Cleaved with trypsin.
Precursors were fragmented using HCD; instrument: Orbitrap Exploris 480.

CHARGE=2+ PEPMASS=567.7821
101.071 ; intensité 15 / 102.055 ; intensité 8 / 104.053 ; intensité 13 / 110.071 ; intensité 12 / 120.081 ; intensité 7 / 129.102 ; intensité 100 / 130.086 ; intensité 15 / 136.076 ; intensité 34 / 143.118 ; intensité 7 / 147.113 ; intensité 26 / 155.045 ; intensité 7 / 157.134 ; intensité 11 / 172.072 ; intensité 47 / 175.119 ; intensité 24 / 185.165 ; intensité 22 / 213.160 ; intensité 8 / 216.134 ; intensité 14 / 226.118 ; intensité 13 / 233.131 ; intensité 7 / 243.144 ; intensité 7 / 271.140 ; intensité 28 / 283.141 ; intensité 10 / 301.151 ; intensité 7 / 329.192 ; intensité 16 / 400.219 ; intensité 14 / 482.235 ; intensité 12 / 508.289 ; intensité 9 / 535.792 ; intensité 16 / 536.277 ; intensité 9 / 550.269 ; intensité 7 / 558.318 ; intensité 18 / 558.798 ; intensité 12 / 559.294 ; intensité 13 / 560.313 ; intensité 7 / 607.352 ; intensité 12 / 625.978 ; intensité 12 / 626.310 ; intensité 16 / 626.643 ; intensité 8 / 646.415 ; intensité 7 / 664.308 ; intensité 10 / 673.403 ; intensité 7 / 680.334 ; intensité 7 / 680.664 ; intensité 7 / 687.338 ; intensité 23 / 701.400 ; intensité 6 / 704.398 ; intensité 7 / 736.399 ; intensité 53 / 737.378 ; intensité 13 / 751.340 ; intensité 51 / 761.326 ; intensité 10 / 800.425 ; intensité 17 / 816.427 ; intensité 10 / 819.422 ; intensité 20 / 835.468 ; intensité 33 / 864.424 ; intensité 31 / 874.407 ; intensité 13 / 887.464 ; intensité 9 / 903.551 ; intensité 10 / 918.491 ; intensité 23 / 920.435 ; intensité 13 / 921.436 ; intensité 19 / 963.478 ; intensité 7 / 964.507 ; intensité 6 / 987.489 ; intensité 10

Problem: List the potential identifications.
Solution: GNVLSQDM[Oxidation]VR
Confidence: firm

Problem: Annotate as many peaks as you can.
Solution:
175.119  y1
664.308  y5
751.340  y6
864.424  y7
172.072  b2
271.140  b3
687.338  y6-CH4SO
800.425  y7-CH4SO
155.045  b2-NH3
243.144  a3
101.071  imm(Q)
104.053  imm(M)

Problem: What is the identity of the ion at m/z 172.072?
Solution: The ion observed at m/z 172.072 is b2. It represents the first 2 residues (GN), charge 1+.

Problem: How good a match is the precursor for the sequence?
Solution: The m/z calculates to 567.7822, so the error is -0.2 ppm.

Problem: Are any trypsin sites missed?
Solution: Missed sites: 0.

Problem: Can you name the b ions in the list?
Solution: b2 and b3.